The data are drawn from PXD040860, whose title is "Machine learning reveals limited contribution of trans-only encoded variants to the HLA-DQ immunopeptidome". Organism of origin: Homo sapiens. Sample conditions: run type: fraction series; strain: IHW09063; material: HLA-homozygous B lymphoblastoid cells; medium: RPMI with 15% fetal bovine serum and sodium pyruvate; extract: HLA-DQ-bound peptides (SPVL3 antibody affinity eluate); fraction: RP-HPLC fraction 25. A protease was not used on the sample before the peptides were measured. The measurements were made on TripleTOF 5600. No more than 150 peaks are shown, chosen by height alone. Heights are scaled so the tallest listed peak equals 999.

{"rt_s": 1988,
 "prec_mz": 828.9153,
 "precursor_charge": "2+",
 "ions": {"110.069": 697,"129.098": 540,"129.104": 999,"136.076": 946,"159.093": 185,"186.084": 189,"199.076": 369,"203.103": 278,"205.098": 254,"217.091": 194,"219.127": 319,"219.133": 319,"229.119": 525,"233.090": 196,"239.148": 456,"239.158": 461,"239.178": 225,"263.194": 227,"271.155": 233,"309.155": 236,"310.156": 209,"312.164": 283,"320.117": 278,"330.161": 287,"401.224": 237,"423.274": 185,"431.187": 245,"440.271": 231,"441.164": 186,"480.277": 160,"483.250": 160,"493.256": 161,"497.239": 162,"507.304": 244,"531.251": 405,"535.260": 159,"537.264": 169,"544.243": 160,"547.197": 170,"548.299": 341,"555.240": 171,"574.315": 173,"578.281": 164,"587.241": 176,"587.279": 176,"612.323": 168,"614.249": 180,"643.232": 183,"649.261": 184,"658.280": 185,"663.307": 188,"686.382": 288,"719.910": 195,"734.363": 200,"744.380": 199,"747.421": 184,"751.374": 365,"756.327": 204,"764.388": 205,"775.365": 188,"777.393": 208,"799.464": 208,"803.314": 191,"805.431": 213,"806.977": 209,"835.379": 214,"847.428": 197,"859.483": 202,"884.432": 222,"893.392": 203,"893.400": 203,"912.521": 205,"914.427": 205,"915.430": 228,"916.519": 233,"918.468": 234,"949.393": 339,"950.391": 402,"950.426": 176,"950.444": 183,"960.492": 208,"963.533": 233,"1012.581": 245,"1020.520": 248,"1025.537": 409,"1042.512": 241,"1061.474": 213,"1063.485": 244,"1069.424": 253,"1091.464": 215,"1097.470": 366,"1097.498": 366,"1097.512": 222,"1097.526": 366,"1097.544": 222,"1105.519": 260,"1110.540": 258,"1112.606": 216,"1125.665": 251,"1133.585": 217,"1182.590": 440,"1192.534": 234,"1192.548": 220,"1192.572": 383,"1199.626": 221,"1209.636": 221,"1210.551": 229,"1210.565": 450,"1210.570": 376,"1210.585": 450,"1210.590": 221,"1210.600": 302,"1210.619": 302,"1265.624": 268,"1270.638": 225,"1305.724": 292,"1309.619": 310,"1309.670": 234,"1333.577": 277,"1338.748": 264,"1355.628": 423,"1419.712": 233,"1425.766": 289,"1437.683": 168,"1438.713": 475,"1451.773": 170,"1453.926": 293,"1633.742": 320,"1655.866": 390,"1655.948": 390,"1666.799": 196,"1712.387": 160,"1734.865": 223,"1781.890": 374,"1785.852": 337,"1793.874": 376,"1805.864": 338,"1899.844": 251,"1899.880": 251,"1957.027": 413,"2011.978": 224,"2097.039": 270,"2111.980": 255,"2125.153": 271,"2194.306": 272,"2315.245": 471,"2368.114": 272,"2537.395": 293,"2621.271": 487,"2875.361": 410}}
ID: GFTNKGTEDFIVESL
Confidence in the match: high, 90%
Next best: none in contention
Calculated monoisotopic mass: 1655.8043 Da | Share of listed intensity explained: 12% | Measured neutral mass: 1655.816 Da | Order not fixed by the main ion series: G1-F2, T3-K5, G6-E8, S14-L15
Explained peaks: 205.098 is b2, 219.133 is y2, 330.161 is y3-18, 531.251 is b5-17, 548.299 is b5, 587.279 is b6-18, 835.379 is b8, 950.391 is b9, 1097.498 is b10, 1182.590 is a11, 1192.572 is b11-18, 1210.570 is b11, 1309.619 is b12, 1438.713 is b13